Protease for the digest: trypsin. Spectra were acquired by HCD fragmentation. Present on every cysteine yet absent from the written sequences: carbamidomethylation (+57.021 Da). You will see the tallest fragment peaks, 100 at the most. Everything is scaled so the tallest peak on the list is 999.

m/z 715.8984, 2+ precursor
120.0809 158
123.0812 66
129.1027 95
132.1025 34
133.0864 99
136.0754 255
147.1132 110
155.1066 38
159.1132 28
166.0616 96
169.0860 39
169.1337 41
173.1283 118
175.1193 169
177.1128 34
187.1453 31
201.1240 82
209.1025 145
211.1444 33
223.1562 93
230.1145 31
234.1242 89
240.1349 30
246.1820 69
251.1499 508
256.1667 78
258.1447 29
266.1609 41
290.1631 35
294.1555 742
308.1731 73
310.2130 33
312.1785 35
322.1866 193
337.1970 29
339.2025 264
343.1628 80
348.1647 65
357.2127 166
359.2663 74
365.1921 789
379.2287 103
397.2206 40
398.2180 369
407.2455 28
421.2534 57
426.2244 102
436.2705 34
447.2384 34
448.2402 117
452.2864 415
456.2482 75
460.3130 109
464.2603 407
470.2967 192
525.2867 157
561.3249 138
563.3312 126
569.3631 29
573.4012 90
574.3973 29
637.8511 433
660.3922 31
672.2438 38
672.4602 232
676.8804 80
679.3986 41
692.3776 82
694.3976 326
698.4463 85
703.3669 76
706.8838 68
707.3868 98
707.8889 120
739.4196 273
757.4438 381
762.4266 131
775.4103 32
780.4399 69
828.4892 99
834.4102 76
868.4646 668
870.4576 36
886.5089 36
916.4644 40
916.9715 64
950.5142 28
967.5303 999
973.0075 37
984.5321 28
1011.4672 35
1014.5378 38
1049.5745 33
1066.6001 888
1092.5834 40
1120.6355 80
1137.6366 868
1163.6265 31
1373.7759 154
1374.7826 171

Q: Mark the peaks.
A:
967.5303 → y8
1066.6001 → y9
1137.6366 → y10
365.1921 → b3
294.1555 → b2
868.4646 → y7
637.8511 → y11^2
464.2603 → b4
739.4196 → y6
175.1193 → y1
525.2867 → y4
209.1025 → internal-HA
563.3312 → b5
707.8889 → p-NH3^2+i
426.2244 → y3
707.3868 → p-NH3^2
129.1027 → a1
692.3776 → b6
308.1731 → internal-HAV
706.8838 → p-H2O^2
266.1609 → a2
397.2206 → b7^2
312.1785 → y2
1049.5745 → y9-NH3
775.4103 → b7-H2O
337.1970 → a3
950.5142 → y8-NH3

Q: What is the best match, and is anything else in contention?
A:
- (carb)-LHAVVETLVNHR, probability 0.99